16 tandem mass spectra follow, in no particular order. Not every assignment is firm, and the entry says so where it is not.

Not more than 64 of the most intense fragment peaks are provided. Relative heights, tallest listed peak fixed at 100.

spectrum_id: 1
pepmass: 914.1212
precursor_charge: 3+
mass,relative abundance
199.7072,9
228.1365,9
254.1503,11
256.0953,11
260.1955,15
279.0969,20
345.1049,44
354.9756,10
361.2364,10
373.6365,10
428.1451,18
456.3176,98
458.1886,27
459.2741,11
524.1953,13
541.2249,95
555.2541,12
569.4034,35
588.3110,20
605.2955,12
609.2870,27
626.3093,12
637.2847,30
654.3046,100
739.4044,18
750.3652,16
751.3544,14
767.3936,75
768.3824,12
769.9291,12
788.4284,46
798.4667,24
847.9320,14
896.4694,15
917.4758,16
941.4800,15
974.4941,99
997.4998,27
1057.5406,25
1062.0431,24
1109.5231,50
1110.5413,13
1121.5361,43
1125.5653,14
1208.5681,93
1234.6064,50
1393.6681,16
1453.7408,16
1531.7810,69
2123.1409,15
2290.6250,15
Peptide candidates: {"GIEVVEHAC[+57.0215]NVPSLLM[+15.9949]GETVENVAR isolated at M+1": "probable, 90%"}
Mods: carbamidomethylation on C9 and oxidation on M16; Theoretical neutral mass: 2738.3368 Da; Bonds covered: 9 of 24; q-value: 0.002; Precursor neutral mass: 2739.342 Da (M+1 peak); Order taken from the database: G1-N10, P12-L14, T19-V20, N22-R25
Fragment assignments:
m/z 459.2741: y4
m/z 588.3110: y5
m/z 788.4284: y7
m/z 917.4758: y8
m/z 974.4941: y9
m/z 1121.5361: y10
m/z 1234.6064: y11
m/z 1531.7810: y14
m/z 1109.5231: b10
m/z 555.2541: b10 2+
m/z 1208.5681: b11
m/z 609.2870: y11-NH3 2+

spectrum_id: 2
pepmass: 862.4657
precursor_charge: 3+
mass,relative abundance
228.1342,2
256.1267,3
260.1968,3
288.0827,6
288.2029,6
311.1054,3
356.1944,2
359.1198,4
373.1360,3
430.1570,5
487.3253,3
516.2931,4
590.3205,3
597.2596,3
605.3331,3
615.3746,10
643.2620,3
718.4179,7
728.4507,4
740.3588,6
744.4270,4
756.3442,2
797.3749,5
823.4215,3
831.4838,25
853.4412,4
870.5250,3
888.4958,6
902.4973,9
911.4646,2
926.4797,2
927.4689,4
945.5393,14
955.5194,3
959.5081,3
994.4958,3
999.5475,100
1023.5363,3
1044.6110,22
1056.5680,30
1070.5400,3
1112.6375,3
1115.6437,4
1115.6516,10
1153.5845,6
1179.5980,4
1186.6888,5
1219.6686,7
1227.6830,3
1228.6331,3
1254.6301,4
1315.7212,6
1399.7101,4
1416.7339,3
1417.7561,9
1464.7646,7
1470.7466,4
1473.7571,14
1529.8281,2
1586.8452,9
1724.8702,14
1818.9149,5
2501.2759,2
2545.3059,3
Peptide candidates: {"KLAEYLIGGVAAD[+57.0215]DLPASEGANILK": "possible, 40%", "KLAEYLIGGVAADD[+57.0215]LPASEGANILK": "unlikely, 35%"}
Localization is not certain.
Precursor neutral mass: 2584.375 Da
Fragment assignments for the first candidate:
m/z 260.1968: y2
m/z 487.3253: y4
m/z 615.3746: y6
m/z 744.4270: y7
m/z 902.4973: y9
m/z 999.5475: y10
m/z 1112.6375: y11
m/z 1399.7101: y13
m/z 1470.7466: y14
m/z 605.3331: b5
m/z 718.4179: b6
m/z 945.5393: b9
m/z 1044.6110: b10
m/z 1115.6437: b11
m/z 1186.6888: b12
m/z 1473.7571: b14
m/z 1586.8452: b15
m/z 870.5250: b8-H2O
m/z 228.1342: internal NI
m/z 288.0827: internal D[+57.0215]D
m/z 356.1944: internal GANI
m/z 359.1198: internal AD[+57.0215]D
m/z 430.1570: internal AAD[+57.0215]D

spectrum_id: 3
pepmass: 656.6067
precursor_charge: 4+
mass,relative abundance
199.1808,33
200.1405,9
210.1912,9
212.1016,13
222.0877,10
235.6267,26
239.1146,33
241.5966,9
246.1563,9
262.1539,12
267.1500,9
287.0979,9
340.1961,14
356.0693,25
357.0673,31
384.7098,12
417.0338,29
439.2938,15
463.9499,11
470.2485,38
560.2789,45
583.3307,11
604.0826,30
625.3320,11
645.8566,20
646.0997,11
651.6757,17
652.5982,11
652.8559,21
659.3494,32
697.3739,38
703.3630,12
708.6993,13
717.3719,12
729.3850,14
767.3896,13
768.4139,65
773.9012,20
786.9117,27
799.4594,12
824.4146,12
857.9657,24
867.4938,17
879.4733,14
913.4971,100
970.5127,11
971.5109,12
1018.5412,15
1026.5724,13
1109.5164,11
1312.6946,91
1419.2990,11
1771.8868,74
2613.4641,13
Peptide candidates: {"APK[+43.0058]GVELVQLAHGNDLAVANIHASR": "unlikely, 20%", "[+43.0058]-APKGVELVQLAHGNDLAVANIHASR": "unlikely, 15%"}
Localization is not certain.
Precursor neutral mass: 2622.398 Da
Fragment assignments for the first candidate:
m/z 262.1539: y2
m/z 470.2485: y4
m/z 235.6267: y4 2+
m/z 583.3307: y5
m/z 697.3739: y6
m/z 768.4139: y7
m/z 384.7098: y7 2+
m/z 340.1961: b3
m/z 625.3320: b6
m/z 786.9117: b15 2+
m/z 287.0979: internal GND

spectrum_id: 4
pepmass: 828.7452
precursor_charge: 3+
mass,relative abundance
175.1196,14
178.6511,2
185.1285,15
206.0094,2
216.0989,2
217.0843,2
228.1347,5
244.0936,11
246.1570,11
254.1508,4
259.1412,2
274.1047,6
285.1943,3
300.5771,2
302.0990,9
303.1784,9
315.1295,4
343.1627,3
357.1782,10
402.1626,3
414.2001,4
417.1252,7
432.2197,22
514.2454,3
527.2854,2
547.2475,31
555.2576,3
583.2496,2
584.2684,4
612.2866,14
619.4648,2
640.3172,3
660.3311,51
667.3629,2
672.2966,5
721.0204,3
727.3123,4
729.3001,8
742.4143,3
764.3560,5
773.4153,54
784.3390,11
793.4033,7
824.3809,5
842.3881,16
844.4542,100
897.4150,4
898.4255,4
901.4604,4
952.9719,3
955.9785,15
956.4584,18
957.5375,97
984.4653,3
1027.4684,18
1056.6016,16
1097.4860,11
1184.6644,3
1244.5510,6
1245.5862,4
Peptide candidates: {"AID[+57.0215]EDQLNASADQVIALIDEQR": "unlikely, 35%", "AID[+57.0215]EDQLNASADQVIALLDEQR": "unlikely, 35%"}
The sequence fits with Ile and with Leu.
Precursor neutral mass: 2483.214 Da
Fragment assignments for the first candidate:
m/z 175.1196: y1
m/z 303.1784: y2
m/z 432.2197: y3
m/z 547.2475: y4
m/z 660.3311: y5
m/z 773.4153: y6
m/z 844.4542: y7
m/z 957.5375: y8
m/z 1056.6016: y9
m/z 1184.6644: y10
m/z 185.1285: b2
m/z 357.1782: b3
m/z 729.3001: b6
m/z 842.3881: b7
m/z 1027.4684: b9
m/z 824.3809: b7-H2O
m/z 216.0989: internal DQ-CO
m/z 228.1347: internal LN
m/z 244.0936: internal DQ
m/z 274.1047: internal SAD
m/z 302.0990: internal D[+57.0215]E
m/z 315.1295: internal ADQ
m/z 343.1627: internal DQV
m/z 402.1626: internal SADQ
m/z 414.2001: internal ADQV
m/z 417.1252: internal D[+57.0215]ED

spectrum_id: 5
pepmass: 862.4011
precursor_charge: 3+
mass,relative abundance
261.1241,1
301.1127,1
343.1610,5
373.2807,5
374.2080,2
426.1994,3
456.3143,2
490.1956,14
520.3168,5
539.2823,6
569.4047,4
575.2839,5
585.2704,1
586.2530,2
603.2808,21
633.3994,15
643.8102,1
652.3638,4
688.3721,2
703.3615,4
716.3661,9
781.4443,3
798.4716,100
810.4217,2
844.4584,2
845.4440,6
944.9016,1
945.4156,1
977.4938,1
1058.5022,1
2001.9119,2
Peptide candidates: {"GDQVAIIWEGDDPADH[+57.0215]QEITYR": "unlikely, 15%", "GDQVAIIWEGDDPAD[+57.0215]HQEITYR": "unlikely, 10%", "GDQVAIIWEGDDPADHQE[+57.0215]ITYR": "unlikely, 10%"}
Localization is not certain.
Precursor neutral mass: 2584.181 Da
Fragment assignments for the first candidate:
m/z 643.8102: y10 2+
m/z 944.9016: y15 2+
m/z 2001.9119: y16
m/z 301.1127: b3

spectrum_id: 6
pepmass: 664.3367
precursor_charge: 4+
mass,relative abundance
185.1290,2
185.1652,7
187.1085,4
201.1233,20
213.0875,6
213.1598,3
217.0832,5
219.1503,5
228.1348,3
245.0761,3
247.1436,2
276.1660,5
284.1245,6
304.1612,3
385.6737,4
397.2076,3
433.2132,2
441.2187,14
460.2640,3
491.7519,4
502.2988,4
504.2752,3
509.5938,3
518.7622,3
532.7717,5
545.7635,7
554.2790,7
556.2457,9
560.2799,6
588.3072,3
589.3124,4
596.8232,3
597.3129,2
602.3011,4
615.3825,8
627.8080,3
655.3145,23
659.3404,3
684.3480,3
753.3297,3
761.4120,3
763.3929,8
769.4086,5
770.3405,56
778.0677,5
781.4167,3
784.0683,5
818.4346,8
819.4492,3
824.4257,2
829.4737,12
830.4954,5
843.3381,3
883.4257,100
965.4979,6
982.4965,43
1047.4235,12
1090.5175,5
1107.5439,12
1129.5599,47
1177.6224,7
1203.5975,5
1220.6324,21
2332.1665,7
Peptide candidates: {"SLGGIK[+100.0160]DMGGLPDALFVIDVDHER": "possible, 40%"}
Precursor neutral mass: 2653.318 Da
Fragment assignments:
m/z 304.1612: y2
m/z 441.2187: y3
m/z 556.2457: y4
m/z 655.3145: y5
m/z 770.3405: y6
m/z 385.6737: y6 2+
m/z 883.4257: y7
m/z 982.4965: y8
m/z 491.7519: y8 2+
m/z 201.1233: b2
m/z 1129.5599: b11
m/z 1107.5439: b21 2+
m/z 433.2132: y7-H2O 2+
m/z 185.1290: internal AL
m/z 185.1652: internal VI-CO
m/z 213.0875: internal PD
m/z 213.1598: internal VI
m/z 219.1503: internal FV-CO
m/z 228.1348: internal LGG
m/z 247.1436: internal FV
m/z 284.1245: internal PDA
m/z 397.2076: internal LPDA

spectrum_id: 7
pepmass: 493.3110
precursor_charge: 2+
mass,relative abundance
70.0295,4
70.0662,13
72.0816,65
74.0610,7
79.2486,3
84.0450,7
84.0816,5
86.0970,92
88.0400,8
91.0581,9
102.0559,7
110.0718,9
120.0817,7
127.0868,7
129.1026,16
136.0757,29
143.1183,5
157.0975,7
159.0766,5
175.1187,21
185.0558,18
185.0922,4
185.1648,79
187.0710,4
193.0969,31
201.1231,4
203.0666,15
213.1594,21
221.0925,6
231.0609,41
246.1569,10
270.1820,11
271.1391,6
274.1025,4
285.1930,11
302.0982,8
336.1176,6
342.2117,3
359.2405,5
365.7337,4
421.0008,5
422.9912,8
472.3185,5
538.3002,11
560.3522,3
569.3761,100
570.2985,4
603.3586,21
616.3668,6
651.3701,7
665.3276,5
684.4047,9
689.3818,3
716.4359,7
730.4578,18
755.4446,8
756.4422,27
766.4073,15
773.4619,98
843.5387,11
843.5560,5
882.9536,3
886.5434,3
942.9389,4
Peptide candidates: {"VLGLSK[+43.0058]VAR": "probable, 90%"}
Mods: carbamylation on K6; Theoretical neutral mass: 984.6080 Da; Bonds covered: 6 of 8; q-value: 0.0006; Precursor neutral mass: 984.607 Da; Order taken from the database: S5-V7
Fragment assignments:
m/z 175.1187: y1
m/z 246.1569: y2
m/z 603.3586: y5
m/z 716.4359: y6
m/z 773.4619: y7
m/z 886.5434: y8
m/z 213.1594: b2
m/z 270.1820: b3
m/z 755.4446: y7-H2O
m/z 756.4422: y7-NH3
m/z 185.1648: a2
m/z 201.1231: internal LS
m/z 342.2117: internal K[+43.0058]VA
m/z 72.0816: imm(V)
m/z 86.0970: imm(L/I)

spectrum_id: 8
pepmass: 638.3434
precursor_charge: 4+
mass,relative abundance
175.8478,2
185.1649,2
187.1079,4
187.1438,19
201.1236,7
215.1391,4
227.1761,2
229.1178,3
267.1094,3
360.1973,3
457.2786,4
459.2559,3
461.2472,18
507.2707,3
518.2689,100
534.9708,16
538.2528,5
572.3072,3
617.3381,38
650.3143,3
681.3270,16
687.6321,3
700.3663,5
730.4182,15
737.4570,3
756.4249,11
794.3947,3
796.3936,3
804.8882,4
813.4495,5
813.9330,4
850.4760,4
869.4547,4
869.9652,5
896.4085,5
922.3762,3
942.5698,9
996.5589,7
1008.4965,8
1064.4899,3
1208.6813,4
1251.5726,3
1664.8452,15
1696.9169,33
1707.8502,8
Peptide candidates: {"[+43.0058]-TALKDAGLDVSDIHEVILVGGQTR": "unlikely, 25%", "TALK[+43.0058]DAGLDVSDIHEVILVGGQTR": "unlikely, 15%"}
Localization is not certain.
Precursor neutral mass: 2549.344 Da
Fragment assignments for the first candidate:
m/z 461.2472: y4
m/z 518.2689: y5
m/z 617.3381: y6
m/z 730.4182: y7
m/z 942.5698: y9
m/z 1208.6813: y11
m/z 869.4547: y16 2+
m/z 457.2786: b4
m/z 572.3072: b5
m/z 700.3663: b7
m/z 813.4495: b8
m/z 804.8882: b15 2+
m/z 1707.8502: b16
m/z 796.3936: b15-NH3 2+
m/z 187.1079: internal VS
m/z 201.1236: internal LD-CO
m/z 227.1761: internal IL
m/z 229.1178: internal LD
m/z 267.1094: internal HE

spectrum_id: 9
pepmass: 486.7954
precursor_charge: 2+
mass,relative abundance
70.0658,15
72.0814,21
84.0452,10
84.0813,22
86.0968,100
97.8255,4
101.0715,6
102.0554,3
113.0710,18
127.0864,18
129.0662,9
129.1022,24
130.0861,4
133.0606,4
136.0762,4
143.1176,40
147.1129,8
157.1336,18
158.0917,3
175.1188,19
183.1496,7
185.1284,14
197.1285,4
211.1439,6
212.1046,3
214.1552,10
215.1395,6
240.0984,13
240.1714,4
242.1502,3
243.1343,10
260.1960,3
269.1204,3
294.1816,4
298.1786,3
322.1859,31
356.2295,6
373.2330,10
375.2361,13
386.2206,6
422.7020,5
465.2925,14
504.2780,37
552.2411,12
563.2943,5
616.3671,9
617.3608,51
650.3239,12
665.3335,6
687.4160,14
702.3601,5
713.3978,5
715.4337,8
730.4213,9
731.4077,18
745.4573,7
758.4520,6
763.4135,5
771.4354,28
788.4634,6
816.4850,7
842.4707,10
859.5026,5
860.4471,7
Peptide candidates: {"LAK[+43.0058]LESIR": "probable, 90%"}
Mods: carbamylation on K3; Theoretical neutral mass: 971.5764 Da; Bonds covered: 6 of 7; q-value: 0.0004; Precursor neutral mass: 971.576 Da; Order taken from the database: S6-I7
Fragment assignments:
m/z 175.1188: y1
m/z 375.2361: y3
m/z 504.2780: y4
m/z 617.3608: y5
m/z 788.4634: y6
m/z 859.5026: y7
m/z 185.1284: b2
m/z 356.2295: b3
m/z 158.0917: y1-NH3
m/z 771.4354: y6-NH3
m/z 386.2206: y6-NH3 2+
m/z 842.4707: y7-NH3
m/z 157.1336: a2
m/z 84.0452: imm(E-H2O)
m/z 86.0968: imm(L/I)
m/z 102.0554: imm(E)

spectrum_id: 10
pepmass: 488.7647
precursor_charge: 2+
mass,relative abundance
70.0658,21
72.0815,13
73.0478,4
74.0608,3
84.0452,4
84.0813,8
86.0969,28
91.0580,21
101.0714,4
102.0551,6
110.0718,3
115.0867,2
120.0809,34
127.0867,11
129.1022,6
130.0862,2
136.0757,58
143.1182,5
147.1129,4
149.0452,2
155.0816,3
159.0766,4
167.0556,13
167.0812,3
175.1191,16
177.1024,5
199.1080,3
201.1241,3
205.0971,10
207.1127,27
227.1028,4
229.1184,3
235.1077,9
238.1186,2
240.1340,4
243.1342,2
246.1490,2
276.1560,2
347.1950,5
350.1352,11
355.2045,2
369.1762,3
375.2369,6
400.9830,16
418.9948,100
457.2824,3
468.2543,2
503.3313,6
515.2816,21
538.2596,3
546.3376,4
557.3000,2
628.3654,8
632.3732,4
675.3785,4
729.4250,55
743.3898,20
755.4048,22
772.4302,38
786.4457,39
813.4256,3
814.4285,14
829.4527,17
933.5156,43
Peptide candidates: {"FGPEK[+43.0058]TVR": "probable, 85%"}
Mods: carbamylation on K5; Theoretical neutral mass: 975.5138 Da; Bonds covered: 6 of 7; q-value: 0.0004; Precursor neutral mass: 975.515 Da; Order taken from the database: T6-V7
Fragment assignments:
m/z 175.1191: y1
m/z 375.2369: y3
m/z 546.3376: y4
m/z 675.3785: y5
m/z 772.4302: y6
m/z 829.4527: y7
m/z 205.0971: b2
m/z 755.4048: y6-NH3
m/z 177.1024: a2
m/z 70.0658: imm(P)
m/z 72.0815: imm(V)
m/z 74.0608: imm(T)
m/z 84.0452: imm(E-H2O)
m/z 102.0551: imm(E)
m/z 120.0809: imm(F)

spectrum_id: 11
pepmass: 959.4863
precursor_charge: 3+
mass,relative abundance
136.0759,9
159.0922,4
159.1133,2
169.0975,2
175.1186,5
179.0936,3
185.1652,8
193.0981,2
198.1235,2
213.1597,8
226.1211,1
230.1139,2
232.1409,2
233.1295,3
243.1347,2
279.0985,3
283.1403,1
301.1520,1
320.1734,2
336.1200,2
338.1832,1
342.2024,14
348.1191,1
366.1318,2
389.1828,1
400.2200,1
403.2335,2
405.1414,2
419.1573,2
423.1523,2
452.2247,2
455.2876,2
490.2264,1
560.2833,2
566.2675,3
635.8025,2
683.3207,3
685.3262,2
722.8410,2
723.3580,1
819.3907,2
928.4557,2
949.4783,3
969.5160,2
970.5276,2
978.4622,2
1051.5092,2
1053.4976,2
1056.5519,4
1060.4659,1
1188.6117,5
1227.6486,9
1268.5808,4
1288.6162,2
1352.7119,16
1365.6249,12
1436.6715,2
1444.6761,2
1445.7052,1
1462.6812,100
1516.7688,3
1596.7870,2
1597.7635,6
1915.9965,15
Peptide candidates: {"HAVLHNQK[+43.0058]DDSVYVPLANLFDGQPR": "unlikely, 25%", "[+43.0058]-HAVLHNQKDDSVYVPLANLFDGQPR": "unlikely, 5%"}
Localization is not certain.
Precursor neutral mass: 2875.437 Da
Fragment assignments for the first candidate:
m/z 175.1186: y1
m/z 1227.6486: y11
m/z 1288.6162: b11
m/z 928.4557: y8-H2O
m/z 635.8025: b11-H2O 2+
m/z 685.3262: b12-H2O 2+
m/z 136.0759: imm(Y)

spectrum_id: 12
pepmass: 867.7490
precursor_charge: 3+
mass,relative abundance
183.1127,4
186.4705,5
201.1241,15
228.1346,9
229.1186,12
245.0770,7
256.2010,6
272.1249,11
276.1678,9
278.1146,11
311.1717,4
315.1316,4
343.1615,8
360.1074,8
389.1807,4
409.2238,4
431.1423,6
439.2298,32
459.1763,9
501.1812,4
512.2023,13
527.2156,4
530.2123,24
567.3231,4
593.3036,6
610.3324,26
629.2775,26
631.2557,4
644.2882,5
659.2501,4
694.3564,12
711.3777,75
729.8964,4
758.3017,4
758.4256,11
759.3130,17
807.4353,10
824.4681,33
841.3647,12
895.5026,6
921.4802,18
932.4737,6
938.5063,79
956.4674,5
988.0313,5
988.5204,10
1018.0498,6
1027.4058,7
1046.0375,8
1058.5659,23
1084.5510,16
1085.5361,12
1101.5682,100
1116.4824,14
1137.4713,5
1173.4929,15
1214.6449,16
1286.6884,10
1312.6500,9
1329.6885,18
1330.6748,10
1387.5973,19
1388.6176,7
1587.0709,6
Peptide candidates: {"VADDEVETGEAGVDIYNLTK[+43.0058]YTR": "probable, 90%"}
Mods: carbamylation on K20; Theoretical neutral mass: 2600.2242 Da; Bonds covered: 13 of 22; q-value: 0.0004; Precursor neutral mass: 2600.225 Da; Order taken from the database: V1-E5, E7-A11, T22-R23
Fragment assignments:
m/z 276.1678: y2
m/z 439.2298: y3
m/z 610.3324: y4
m/z 711.3777: y5
m/z 824.4681: y6
m/z 938.5063: y7
m/z 1101.5682: y8
m/z 1214.6449: y9
m/z 1329.6885: y10
m/z 530.2123: b5
m/z 629.2775: b6
m/z 1116.4824: b11
m/z 1173.4929: b12
m/z 1387.5973: b14
m/z 593.3036: y4-NH3
m/z 694.3564: y5-NH3
m/z 807.4353: y6-NH3
m/z 921.4802: y7-NH3
m/z 1084.5510: y8-NH3
m/z 1312.6500: y10-NH3
m/z 512.2023: b5-H2O
m/z 841.3647: b8-H2O
m/z 1027.4058: b10-H2O
m/z 201.1241: internal EV-CO
m/z 228.1346: internal NL
m/z 229.1186: internal EV
m/z 245.0770: internal DE
m/z 272.1249: internal GVD
m/z 278.1146: internal YN
m/z 315.1316: internal GEAG
m/z 343.1615: internal AGVD
m/z 360.1074: internal DDE
m/z 431.1423: internal ADDE
m/z 459.1763: internal DDEV

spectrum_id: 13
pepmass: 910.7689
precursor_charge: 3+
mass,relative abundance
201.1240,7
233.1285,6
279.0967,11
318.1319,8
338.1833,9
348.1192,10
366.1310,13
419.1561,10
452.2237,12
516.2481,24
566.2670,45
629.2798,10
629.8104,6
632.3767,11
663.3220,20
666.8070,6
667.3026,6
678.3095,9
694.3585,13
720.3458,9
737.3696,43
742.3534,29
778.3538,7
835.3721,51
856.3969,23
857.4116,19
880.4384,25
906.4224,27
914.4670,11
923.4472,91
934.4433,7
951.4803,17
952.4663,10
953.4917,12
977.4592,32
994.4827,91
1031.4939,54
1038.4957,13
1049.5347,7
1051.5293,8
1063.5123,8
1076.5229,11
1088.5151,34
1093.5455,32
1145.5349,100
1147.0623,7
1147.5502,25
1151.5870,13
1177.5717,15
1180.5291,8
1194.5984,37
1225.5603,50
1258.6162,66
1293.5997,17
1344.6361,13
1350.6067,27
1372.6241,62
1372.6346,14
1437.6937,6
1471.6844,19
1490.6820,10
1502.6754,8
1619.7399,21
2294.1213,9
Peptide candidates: {"DTQFHINPTGNFVIGGPVGDC[+57.0215]GLTGR isolated at M+1": "likely, 80%"}
Precursor neutral mass: 2729.285 Da (M+1 peak)
Fragment assignments:
m/z 663.3220: y6
m/z 778.3538: y7
m/z 835.3721: y8
m/z 934.4433: y9
m/z 1031.4939: y10
m/z 516.2481: y10 2+
m/z 1088.5151: y11
m/z 1145.5349: y12
m/z 1258.6162: y13
m/z 629.8104: y13 2+
m/z 994.4827: y20 2+
m/z 629.2798: b5
m/z 742.3534: b6
m/z 856.3969: b7
m/z 1225.5603: b11
m/z 1372.6241: b12
m/z 1471.6844: b13
m/z 880.4384: y18-NH3 2+
m/z 678.3095: b12-NH3 2+
m/z 1344.6361: a12

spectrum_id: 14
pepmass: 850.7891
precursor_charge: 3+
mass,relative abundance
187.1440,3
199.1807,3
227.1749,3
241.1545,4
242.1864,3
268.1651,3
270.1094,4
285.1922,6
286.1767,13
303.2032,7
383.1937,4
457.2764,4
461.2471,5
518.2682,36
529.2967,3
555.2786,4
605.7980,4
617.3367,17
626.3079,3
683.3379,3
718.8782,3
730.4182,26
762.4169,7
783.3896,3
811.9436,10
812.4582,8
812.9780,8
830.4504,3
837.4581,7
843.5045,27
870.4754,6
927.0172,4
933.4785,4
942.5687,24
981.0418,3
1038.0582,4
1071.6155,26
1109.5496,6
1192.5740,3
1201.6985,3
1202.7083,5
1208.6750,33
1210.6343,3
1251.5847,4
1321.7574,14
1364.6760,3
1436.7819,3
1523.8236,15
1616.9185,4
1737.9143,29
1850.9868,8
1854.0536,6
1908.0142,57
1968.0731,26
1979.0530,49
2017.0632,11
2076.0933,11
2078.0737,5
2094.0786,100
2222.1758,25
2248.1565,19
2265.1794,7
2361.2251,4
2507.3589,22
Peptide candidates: not identified
Precursor neutral mass: 2549.345 Da

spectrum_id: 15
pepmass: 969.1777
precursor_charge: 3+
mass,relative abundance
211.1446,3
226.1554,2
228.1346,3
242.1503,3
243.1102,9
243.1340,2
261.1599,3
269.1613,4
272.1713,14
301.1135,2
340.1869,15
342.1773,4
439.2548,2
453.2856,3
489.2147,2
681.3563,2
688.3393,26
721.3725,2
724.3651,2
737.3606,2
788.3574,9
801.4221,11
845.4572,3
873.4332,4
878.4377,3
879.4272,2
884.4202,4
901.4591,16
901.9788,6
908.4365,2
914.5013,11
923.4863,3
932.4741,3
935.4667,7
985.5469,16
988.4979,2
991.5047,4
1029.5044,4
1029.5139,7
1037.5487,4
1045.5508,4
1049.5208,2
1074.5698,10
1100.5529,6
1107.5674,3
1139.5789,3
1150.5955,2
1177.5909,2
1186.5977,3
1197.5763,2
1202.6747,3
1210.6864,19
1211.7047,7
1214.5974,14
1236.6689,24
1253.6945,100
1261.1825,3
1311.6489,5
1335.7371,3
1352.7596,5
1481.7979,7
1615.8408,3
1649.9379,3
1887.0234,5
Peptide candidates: {"NQVM[+15.9949]EGLLQANPIEVPK[+43.0058]ALIGNEVNR": "probable, 90%"}
Mods: oxidation on M4 and carbamylation on K17; Theoretical neutral mass: 2904.5127 Da; Bonds covered: 16 of 25; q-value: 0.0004; Precursor neutral mass: 2904.511 Da; Order taken from the database: N1-Q2, E5-L7, P16-K17, G21-R26
Fragment assignments:
m/z 688.3393: y6
m/z 801.4221: y7
m/z 914.5013: y8
m/z 985.5469: y9
m/z 1253.6945: y11
m/z 1352.7596: y12
m/z 1481.7979: y13
m/z 243.1102: b2
m/z 342.1773: b3
m/z 489.2147: b4
m/z 788.3574: b7
m/z 901.4591: b8
m/z 1029.5044: b9
m/z 1100.5529: b10
m/z 1214.5974: b11
m/z 1311.6489: b12
m/z 1236.6689: y11-NH3
m/z 1335.7371: y12-NH3
m/z 724.3651: b7-CH4SO
m/z 884.4202: b8-NH3
m/z 1197.5763: b11-NH3
m/z 1186.5977: b22-NH3 2+
m/z 211.1446: internal PI
m/z 228.1346: internal QV
m/z 242.1503: internal LQ
m/z 243.1340: internal IE
m/z 269.1613: internal PK[+43.0058]
m/z 301.1135: internal GNE
m/z 340.1869: internal PIE
m/z 439.2548: internal PIEV
m/z 453.2856: internal PK[+43.0058]AL

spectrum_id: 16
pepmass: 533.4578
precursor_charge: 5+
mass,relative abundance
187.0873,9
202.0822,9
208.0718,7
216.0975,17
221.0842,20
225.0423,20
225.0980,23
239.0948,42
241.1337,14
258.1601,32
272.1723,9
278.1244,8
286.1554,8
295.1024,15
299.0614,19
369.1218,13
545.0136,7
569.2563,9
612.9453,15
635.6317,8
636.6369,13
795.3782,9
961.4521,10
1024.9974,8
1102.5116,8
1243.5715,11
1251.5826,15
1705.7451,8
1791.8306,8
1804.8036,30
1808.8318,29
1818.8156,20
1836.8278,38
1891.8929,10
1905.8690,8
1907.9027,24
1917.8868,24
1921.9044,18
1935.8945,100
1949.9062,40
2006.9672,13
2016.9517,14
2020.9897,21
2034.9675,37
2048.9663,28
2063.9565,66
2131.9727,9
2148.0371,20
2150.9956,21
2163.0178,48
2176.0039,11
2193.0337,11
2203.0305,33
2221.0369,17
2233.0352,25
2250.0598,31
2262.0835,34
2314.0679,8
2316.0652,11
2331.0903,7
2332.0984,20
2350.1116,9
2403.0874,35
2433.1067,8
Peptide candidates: not identified
Precursor neutral mass: 2662.253 Da

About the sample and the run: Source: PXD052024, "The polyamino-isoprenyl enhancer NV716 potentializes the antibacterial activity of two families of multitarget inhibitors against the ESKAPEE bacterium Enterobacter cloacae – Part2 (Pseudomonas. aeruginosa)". The sample is from Pseudomonas aeruginosa BWHPSA046. Target proteins of the cyclophostin/cyclipostin analog inhibitor probe CyC32yne were captured from a total lysate of Pseudomonas aeruginosa PAO1 by click-chemistry activity-based protein profiling. Probe-treated lysate was compared with a DMSO control lysate by label-free proteomics. Lysate (1 mg/mL) incubated with CyC32yne 200 µM or DMSO overnight; click reaction with desthiobiotin-PEG3-azide; acetone precipitation; streptavidin enrichment; in-gel trypsin digestion; nanoLC-MS/MS on Q Exactive Plus (HCD). The proteins had been digested by trypsin. Spectrometer: Q Exactive Plus. Fragments with a clear isotope pattern were recalculated as singly charged ions.